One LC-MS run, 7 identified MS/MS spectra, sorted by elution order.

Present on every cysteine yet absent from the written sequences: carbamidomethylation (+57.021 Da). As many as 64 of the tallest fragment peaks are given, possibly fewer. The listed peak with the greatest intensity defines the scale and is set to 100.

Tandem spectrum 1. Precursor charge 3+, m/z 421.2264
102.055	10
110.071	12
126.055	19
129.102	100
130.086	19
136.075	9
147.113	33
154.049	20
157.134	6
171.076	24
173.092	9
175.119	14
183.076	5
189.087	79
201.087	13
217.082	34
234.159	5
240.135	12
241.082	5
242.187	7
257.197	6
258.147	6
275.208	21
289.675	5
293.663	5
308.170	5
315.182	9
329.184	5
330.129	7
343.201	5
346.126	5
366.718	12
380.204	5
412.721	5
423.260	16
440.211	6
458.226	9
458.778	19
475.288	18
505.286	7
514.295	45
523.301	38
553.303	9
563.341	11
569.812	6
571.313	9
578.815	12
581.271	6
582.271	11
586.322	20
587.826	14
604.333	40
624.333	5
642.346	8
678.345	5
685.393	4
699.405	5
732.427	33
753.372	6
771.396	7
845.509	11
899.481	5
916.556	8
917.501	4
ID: SEEALKEAEKK (prob. 0.99)
Modifications: none | Mass error: +1.0 ppm | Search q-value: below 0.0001 | From protein: Rhoptry protein ROP14 (ROP14, A0A125YXB1)
Fragment matches:
m/z 129.102: y1-H2O
m/z 189.087: a2
m/z 514.295: y9-H2O(2+)
m/z 604.333: y5
m/z 523.301: y9(2+)
m/z 217.082: b2
m/z 732.427: y6
m/z 147.113: y1
m/z 275.208: y2
m/z 586.322: y5-H2O
m/z 458.778: y8(2+)
m/z 130.086: y1-NH3
m/z 475.288: y4
m/z 423.260: y7(2+)
m/z 587.826: y10(2+)
m/z 201.087: int(EA)
m/z 240.135: int(KE-H2O)
m/z 578.815: y10-H2O(2+)
m/z 366.718: y6(2+)
m/z 845.509: y7
m/z 102.055: Imm-E
m/z 173.092: int(EA-CO)
m/z 458.226: int(KEAE)
m/z 916.556: y8
m/z 242.187: int(LK)
m/z 330.129: int(EEA)
m/z 258.147: int(KE)
m/z 257.197: y2-H2O
m/z 183.076: int(EA-H2O)
m/z 329.184: int(KEA)
m/z 346.126: b3
m/z 293.663: y5-H2O(2+)

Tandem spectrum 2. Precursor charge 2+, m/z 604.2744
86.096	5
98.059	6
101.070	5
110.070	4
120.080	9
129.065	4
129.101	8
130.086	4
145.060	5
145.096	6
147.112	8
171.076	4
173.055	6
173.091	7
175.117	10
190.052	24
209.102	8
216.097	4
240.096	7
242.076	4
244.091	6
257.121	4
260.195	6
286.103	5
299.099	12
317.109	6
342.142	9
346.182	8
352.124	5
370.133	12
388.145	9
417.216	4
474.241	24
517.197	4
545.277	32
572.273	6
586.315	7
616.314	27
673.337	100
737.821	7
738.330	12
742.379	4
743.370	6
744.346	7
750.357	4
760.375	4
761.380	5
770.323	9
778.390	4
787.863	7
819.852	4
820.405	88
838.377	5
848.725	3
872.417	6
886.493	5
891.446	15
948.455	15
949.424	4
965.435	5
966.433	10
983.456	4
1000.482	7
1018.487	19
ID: DGSGAFGAAGAGGGR (prob. 0.99)
Modifications: none | Mass error: -2.9 ppm | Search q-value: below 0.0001 | From protein: SANT domain-containing protein (TGME49_237520, S8GDT4)
Fragment matches:
m/z 673.337: y9
m/z 820.405: y10
m/z 545.277: y7
m/z 616.314: y8
m/z 474.241: y6
m/z 891.446: y11
m/z 948.455: y12
m/z 299.099: b4-H2O
m/z 370.133: b5-H2O
m/z 175.117: y1
m/z 388.145: b5
m/z 120.080: Imm-F
m/z 346.182: y4
m/z 173.055: b2
m/z 317.109: b4
m/z 145.060: a2
m/z 101.070: int(GA-CO)
m/z 242.076: b3-H2O
m/z 216.097: int(SGA)
m/z 129.065: int(GA)
m/z 417.216: y5
m/z 517.197: b6-H2O
m/z 257.121: int(GAAG)

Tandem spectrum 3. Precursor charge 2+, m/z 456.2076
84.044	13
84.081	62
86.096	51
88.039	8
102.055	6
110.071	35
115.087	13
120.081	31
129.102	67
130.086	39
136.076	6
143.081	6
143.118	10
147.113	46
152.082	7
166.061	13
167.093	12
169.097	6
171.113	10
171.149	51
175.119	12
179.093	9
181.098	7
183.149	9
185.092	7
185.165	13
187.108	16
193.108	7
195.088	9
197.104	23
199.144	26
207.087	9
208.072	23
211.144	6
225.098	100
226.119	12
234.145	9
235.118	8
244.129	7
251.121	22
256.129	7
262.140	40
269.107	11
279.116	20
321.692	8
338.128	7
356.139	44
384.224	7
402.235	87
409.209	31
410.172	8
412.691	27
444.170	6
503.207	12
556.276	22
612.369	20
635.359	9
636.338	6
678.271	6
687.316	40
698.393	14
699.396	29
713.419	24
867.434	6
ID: SHMFFDK (prob. 0.99)
Modifications: none | Mass error: -0.1 ppm | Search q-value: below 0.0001 | From protein: Rhoptry neck protein RON3 (RON3, S8EX30)
Fragment matches:
m/z 225.098: b2
m/z 129.102: y1-H2O
m/z 84.081: Imm-K-NH3
m/z 147.113: y1
m/z 356.139: b3
m/z 687.316: y5
m/z 262.140: y2
m/z 130.086: y1-NH3
m/z 110.071: Imm-H
m/z 409.209: y3
m/z 120.081: Imm-F
m/z 412.691: y6(2+)
m/z 197.104: a2
m/z 556.276: y4
m/z 503.207: b4
m/z 207.087: b2-H2O
m/z 410.172: int(FFD)
m/z 88.039: Imm-D
m/z 244.129: y2-H2O
m/z 338.128: b3-H2O

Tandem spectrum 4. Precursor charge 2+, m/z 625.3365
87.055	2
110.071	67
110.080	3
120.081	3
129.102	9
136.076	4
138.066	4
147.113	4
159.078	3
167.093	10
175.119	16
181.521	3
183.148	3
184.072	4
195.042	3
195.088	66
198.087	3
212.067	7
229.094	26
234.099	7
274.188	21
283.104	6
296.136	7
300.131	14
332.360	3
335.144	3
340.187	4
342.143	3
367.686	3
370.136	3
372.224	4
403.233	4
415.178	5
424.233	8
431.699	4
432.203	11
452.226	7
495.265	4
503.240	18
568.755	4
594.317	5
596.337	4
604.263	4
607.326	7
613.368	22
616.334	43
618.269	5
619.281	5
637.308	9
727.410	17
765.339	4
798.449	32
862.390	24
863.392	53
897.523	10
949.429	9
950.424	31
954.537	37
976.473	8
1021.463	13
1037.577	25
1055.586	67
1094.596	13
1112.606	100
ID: HGTGVANPLEVR (prob. 0.99)
Modifications: none | Mass error: +0.8 ppm | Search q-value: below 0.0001 | From protein: G-patch domain-containing protein (TGME49_233080, A0A125YSI1)
Fragment matches:
m/z 1112.606: y11
m/z 110.071: Imm-H
m/z 1055.586: y10
m/z 195.088: b2
m/z 616.334: parent-H2O(2+)
m/z 954.537: y9
m/z 798.449: y7
m/z 1037.577: y10-H2O
m/z 613.368: y5
m/z 274.188: y2
m/z 727.410: y6
m/z 175.119: y1
m/z 1094.596: y11-H2O
m/z 167.093: a2
m/z 897.523: y8
m/z 637.308: b7
m/z 424.233: a5
m/z 452.226: b5
m/z 296.136: b3
m/z 403.233: y3
m/z 340.187: int(PLE)
m/z 596.337: y5-NH3
m/z 335.144: b4-H2O
m/z 159.078: int(GT)
m/z 367.686: b8(2+)
m/z 87.055: Imm-N

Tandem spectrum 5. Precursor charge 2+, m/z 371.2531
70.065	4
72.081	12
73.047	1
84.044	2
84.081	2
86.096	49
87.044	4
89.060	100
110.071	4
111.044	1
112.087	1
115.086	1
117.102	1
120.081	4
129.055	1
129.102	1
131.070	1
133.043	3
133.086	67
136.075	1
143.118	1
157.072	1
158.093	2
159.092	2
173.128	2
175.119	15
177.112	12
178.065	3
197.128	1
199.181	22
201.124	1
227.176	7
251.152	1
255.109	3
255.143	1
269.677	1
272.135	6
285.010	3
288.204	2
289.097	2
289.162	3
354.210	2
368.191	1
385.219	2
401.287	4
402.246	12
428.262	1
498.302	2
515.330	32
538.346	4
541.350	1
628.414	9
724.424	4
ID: LLLAVGR (prob. 0.95)
Modifications: none | Mass error: +1.1 ppm | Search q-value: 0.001 | From protein: Sulfite oxidase, putative (TGME49_295720, A0A125YP64)
Fragment matches:
m/z 86.096: Imm-L/I
m/z 515.330: y5
m/z 199.181: a2
m/z 175.119: y1
m/z 72.081: Imm-V
m/z 402.246: y4
m/z 628.414: y6
m/z 227.176: b2
m/z 385.219: y4-NH3
m/z 158.093: y1-NH3
m/z 498.302: y5-NH3
m/z 112.087: Imm-R-NH3

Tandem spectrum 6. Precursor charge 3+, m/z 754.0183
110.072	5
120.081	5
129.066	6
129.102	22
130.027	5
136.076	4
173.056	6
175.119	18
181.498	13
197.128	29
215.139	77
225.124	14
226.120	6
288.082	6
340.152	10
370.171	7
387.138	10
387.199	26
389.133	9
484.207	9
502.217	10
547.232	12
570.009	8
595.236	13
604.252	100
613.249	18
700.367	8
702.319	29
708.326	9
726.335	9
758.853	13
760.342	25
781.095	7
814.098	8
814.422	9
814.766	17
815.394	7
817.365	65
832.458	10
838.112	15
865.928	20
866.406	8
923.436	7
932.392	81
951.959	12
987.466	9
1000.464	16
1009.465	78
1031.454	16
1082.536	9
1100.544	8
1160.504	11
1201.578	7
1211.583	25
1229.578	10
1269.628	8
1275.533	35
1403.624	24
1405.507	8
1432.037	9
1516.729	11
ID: EIDGDTLLKDEVDGGVGCPDR (prob. 0.99)
Modifications: only the fixed ones | Mass error: +0.2 ppm | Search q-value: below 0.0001
Fragment matches:
m/z 604.252: y5
m/z 932.392: y9
m/z 1009.465: y19(2+)
m/z 215.139: a2
m/z 817.365: y8
m/z 1275.533: y12
m/z 702.319: y13(2+)
m/z 387.199: y3
m/z 760.342: y7
m/z 1211.583: b11-H2O
m/z 1403.624: y13
m/z 865.928: y16(2+)
m/z 613.249: b6-H2O
m/z 175.119: y1
m/z 1031.454: y10
m/z 1000.464: y19-H2O(2+)
m/z 225.124: b2-H2O
m/z 758.853: y14(2+)
m/z 547.232: y4
m/z 951.959: y18(2+)
m/z 1516.729: y14
m/z 1160.504: y11
m/z 340.152: b3-H2O
m/z 1229.578: b11
m/z 726.335: b7-H2O
m/z 389.133: int(DGDT)
m/z 1082.536: b10-H2O
m/z 1100.544: b10
m/z 923.436: y17(2+)
m/z 815.394: y15(2+)
m/z 370.171: y3-NH3
m/z 173.056: int(DG)
m/z 288.082: int(DGD)

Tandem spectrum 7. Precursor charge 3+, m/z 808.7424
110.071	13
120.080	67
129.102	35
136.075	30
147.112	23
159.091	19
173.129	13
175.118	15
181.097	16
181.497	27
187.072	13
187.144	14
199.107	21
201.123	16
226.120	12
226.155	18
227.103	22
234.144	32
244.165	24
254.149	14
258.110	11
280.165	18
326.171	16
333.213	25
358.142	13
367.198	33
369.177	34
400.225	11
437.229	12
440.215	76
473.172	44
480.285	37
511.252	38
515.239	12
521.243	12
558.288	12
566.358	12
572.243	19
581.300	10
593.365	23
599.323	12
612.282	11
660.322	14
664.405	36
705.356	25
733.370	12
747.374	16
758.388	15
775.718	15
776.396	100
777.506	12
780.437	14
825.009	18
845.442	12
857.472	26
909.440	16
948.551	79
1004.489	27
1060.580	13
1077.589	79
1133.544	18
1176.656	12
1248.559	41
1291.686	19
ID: AKAESAFAPMEDVEGNLALFVSK (prob. 0.99)
Modifications: none | Mass error: +0.5 ppm | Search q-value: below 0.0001 | From protein: Surp module domain-containing protein (TGME49_246500, A0A125YJ10)
Fragment matches:
m/z 776.396: b8
m/z 948.551: y9
m/z 1077.589: y10
m/z 120.080: Imm-F
m/z 473.172: int(PMED)
m/z 1248.559: b12
m/z 480.285: y4
m/z 664.405: y6
m/z 129.102: y1-H2O
m/z 234.144: y2
m/z 1004.489: b10
m/z 333.213: y3
m/z 705.356: b7
m/z 593.365: y5
m/z 147.112: y1
m/z 1291.686: y12
m/z 1133.544: b11
m/z 758.388: b8-H2O
m/z 254.149: b3-NH3
m/z 187.072: int(EG)
m/z 1060.580: y10-NH3
m/z 358.142: int(PME)
m/z 1176.656: y11
m/z 437.229: b9(2+)
m/z 558.288: b6
m/z 400.225: b4

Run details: Taxon: Toxoplasma gondii ME49. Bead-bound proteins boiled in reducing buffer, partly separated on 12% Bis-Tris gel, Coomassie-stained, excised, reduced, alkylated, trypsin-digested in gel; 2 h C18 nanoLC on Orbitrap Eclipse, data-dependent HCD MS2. enzyme=trypsin. Instrument of acquisition: Orbitrap Eclipse.